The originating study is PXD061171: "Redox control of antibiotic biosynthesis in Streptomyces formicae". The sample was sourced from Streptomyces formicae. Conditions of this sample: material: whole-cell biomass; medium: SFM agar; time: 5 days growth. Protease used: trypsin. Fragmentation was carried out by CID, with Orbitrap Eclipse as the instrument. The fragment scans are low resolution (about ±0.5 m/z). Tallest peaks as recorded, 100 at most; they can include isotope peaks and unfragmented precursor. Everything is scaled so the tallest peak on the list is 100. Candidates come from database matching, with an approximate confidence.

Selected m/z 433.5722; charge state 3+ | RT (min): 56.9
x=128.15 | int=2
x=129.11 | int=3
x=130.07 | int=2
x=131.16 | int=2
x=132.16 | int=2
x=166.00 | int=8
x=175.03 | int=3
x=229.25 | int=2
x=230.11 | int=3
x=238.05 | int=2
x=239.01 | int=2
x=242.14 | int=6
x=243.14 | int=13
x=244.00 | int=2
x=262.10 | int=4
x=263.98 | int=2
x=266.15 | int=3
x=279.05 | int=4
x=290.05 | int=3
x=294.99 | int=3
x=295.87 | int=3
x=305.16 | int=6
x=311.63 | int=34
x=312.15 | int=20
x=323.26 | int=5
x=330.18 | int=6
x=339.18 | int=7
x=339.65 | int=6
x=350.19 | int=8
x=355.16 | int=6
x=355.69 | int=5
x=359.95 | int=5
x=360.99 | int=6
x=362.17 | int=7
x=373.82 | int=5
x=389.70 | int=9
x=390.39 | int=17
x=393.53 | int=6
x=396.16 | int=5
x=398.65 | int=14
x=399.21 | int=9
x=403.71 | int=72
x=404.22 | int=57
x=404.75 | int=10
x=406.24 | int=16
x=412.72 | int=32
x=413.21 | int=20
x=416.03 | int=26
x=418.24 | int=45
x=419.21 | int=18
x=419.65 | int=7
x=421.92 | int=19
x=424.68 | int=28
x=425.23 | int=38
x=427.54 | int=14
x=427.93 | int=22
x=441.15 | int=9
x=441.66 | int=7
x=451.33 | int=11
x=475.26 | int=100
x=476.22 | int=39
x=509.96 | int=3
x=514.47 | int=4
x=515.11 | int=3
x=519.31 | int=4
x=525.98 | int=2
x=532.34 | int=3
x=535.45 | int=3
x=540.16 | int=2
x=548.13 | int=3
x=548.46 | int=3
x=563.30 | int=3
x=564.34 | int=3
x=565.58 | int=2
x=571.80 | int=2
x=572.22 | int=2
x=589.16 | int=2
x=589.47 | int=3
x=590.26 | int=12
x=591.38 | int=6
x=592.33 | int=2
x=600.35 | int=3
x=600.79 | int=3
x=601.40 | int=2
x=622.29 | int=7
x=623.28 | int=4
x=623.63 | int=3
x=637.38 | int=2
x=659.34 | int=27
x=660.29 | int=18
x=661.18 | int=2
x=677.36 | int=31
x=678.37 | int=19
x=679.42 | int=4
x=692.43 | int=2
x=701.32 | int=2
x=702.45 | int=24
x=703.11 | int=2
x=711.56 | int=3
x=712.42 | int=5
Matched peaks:
175.03 → y1
418.24 → y4
475.26 → y5
622.29 → y6
311.63 → y6(2+)
404.22 → b1
519.31 → b2
590.26 → b3
677.36 → b4
412.72 → b5(2+)
441.15 → b6(2+)
659.34 → b4-H2O
403.71 → b5-H2O(2+)
427.93 → prec-H2O(3+)
476.22 → y5+i
591.38 → b3+i
Leading candidate: [TMTpro]-VDASFGGSVR
Match confidence: high, 99%
Could also be: -
Modifications: a TMTpro tag on the N-terminus
Theoretical neutral mass: 1297.6951 Da
Mass error: -0.3 ppm
Explained intensity: 46%
Cleavages seen: 7 of 9
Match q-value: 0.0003
Species: Streptomyces formicae
Precursor neutral mass: 1297.695 Da
Residues the ladder does not order: G7-V9